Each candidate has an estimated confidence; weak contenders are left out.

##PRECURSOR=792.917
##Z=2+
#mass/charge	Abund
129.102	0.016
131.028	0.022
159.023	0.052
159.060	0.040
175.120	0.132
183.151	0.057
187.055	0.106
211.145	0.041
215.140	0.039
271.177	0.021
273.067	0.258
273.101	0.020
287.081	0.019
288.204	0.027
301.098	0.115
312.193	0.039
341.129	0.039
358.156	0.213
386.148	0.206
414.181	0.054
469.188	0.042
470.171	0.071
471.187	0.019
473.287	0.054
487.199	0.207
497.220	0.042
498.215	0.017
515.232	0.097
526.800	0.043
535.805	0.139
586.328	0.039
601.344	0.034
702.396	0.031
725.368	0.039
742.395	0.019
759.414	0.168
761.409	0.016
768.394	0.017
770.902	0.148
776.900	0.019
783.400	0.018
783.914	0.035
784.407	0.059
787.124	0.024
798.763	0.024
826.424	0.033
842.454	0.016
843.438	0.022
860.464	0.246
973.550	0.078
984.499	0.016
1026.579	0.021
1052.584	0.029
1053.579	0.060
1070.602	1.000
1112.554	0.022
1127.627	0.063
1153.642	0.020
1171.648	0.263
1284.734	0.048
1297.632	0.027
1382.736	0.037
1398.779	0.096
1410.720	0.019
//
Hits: not identified

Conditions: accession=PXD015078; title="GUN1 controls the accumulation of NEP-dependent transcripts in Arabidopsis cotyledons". Species: Arabidopsis thaliana. Sample conditions: strain: Col-0; genotype: wild type; material: seedlings (cotyledons); treatment: lincomycin; time: 6 days after sowing; extract: soluble protein fraction. Digestion enzyme: trypsin. Instrument: Q Exactive.